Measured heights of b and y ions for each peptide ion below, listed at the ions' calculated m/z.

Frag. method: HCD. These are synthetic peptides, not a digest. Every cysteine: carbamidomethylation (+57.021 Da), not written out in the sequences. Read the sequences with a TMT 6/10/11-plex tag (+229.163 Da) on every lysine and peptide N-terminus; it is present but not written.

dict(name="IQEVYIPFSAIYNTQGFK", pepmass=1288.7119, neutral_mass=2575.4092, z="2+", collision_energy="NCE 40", masses=[1601.8525, 1306.7245, 1270.6993, 1199.6622, 1086.5781, 975.5712, 923.5148, 862.4872, 809.4719, 708.4242, 699.4238, 600.3555, 580.3656, 523.3442, 471.3128, 376.2757, 343.2543], heights=[12, 11, 7, 9, 15, 39, 13, 82, 15, 14, 100, 95, 27, 11, 30, 62, 46], annotation=["y12", "b9", "y9", "y8", "y7", "b6", "y6", "b5", "y5", "y4", "b4", "b3", "y3", "y2", "b2", "y1", "b1"])

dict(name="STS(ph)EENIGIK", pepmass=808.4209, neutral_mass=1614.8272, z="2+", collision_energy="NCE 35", masses=[1031.5934, 902.5508, 843.3334, 773.5082, 659.4653, 546.3813, 489.3598, 418.2499, 376.2757, 317.2022], heights=[13, 16, 5, 31, 26, 81, 18, 19, 100, 34], annotation=["y7", "y6", "b5", "y5", "y4", "y3", "y2", "b2", "y1", "b1"])

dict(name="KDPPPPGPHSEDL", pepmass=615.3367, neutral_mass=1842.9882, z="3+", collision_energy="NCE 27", masses=[1142.5476, 948.4421, 702.4550, 691.4033, 574.3474, 571.7775, 448.7839, 351.7312], heights=[14, 3, 1, 2, 3, 1, 1, 100], annotation=["y11", "y9", "b2", "b9(2+)", "b7(2+)", "y11(2+)", "b4(2+)", "b2(2+)"])

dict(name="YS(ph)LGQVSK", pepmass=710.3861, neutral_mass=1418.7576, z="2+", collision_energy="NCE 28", masses=[1044.4965, 1027.5387, 957.4644, 860.5403, 858.3960, 747.4562, 730.3374, 690.4348, 673.3160, 562.3762, 560.2319, 463.3078, 393.2336, 376.2757], heights=[3, 11, 15, 79, 17, 100, 13, 21, 13, 49, 37, 76, 89, 61], annotation=["b7", "y7", "b6", "y6", "b5", "y5", "b4", "y4", "b3", "y3", "b2", "y2", "b1", "y1"])

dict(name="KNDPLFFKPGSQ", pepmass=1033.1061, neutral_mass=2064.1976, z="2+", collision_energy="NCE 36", masses=[1364.7412, 1320.7716, 1249.7142, 1173.7032, 1039.5774, 1026.6348, 960.0715, 916.5555, 913.5507, 892.5090, 839.5184, 816.4980, 745.4406, 701.4710, 660.8895, 587.4281, 388.1827, 291.1299, 234.1084, 147.0764], heights=[2, 9, 25, 9, 6, 8, 4, 5, 1, 7, 48, 100, 16, 9, 3, 14, 16, 2, 3, 2], annotation=["y10", "b7", "y9", "b6", "y7", "b5", "b11(2+)", "b10(2+)", "b4", "y6", "b8(2+)", "b3", "y5", "b2", "b7(2+)", "b1", "y4", "y3", "y2", "y1"])